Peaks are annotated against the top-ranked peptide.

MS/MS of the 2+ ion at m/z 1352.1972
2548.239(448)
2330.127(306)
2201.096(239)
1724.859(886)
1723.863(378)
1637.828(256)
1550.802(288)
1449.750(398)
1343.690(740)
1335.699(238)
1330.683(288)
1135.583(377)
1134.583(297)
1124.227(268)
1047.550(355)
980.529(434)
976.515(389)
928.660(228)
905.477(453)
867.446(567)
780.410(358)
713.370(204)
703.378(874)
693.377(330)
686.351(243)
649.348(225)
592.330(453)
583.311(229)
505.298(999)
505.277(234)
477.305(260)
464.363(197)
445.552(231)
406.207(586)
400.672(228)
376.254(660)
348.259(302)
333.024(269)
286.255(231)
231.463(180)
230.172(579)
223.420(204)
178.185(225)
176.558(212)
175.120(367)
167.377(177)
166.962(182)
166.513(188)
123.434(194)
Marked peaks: 175.12 y1+, 348.26 a1+, 376.25 b1+, 406.21 y4+, 477.31 a2+, 505.28 y5+, 505.30 b2+, 592.33 b3+, 686.35 y7-NH3+, 693.38 b4+, 703.38 y7+, 780.41 b5+, 867.45 b6+, 905.48 y9+, 976.52 y10+, 980.53 b7+, 1047.55 y11+, 1134.58 y12+, 1135.58 y12+ 13C, 1343.69 p-NH3++, 1723.86 y18+
Call: [TMTpro]-AESTSSISSTNSLSAATTPTVGSSR
ID confidence: 99%
Formula: C103[13C]7H188N30[15N]2O46 | Calculated mass: 2702.3531 Da | Mass error: +9.9 ppm | Share of listed intensity explained: 55% | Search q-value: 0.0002 | Protein match: SH3-containing GRB2-like protein 3-interacting protein 1 (Sgip1, Q8VD37) | Protein positions: 501-525 | Measured neutral mass: 2702.380 Da

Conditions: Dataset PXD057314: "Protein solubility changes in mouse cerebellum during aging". The specimen is from Mus musculus. The sample: run type: fraction series; material: cerebellum; fraction: 54. Proteins were subjected to digestion with trypsin. Peptides were fragmented with HCD and the spectra were recorded on Orbitrap Exploris 480.